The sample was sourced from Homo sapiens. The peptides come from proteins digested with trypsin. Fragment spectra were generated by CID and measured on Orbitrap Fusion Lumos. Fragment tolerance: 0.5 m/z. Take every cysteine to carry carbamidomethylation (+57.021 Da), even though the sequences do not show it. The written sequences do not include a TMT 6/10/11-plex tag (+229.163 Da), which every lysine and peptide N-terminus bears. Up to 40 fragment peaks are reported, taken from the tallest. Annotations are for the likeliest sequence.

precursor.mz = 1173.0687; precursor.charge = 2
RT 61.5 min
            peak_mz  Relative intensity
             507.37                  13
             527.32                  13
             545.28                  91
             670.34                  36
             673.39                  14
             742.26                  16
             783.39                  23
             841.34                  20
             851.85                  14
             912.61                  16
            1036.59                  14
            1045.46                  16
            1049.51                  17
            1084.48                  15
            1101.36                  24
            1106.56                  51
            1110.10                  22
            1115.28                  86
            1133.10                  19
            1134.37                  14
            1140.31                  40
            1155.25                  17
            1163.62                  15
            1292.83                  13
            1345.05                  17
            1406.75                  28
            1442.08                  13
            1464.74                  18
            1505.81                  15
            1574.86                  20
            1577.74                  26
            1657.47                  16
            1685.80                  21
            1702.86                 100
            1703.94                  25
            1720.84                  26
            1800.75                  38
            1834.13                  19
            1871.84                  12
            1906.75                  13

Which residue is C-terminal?
K, that is, lysine.

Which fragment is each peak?
507.37  y_2
670.34  y_3
783.39  y_4
912.61  y_5
1049.51  y_6
1163.62  y_7
1406.75  y_9
1505.81  y_10
1800.75  y_13
545.28  b_3
673.39  b_5
1574.86  y_11-H3PO4
1702.86  y_13-H3PO4
851.85  y_13-H3PO4 2+
527.32  b_3-H2O
742.26  b_6-H3PO4
841.34  b_7-H3PO4
1084.48  b_9-H3PO4
1464.74  b_12-H3PO4
1577.74  b_13-H3PO4
1871.84  b_15-H3PO4
1703.94  y_13-H3PO4 isotope

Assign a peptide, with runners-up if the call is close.
SLDGAS(ph)VNENHEIYMK
Confidence: 0.99

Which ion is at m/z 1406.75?
The identity of the m/z 1406.75 peak is y_9: the last 9 residues (NENHEIYMK), charge 1+.

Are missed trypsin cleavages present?
No, none.

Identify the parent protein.
Isoform 2 of Band 4.1-like protein 3 (EPB41L3, Q9Y2J2-2), residues 443 to 458; the same sequence is also encoded elsewhere (other genes: 1).

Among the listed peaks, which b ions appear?
b3 and b5.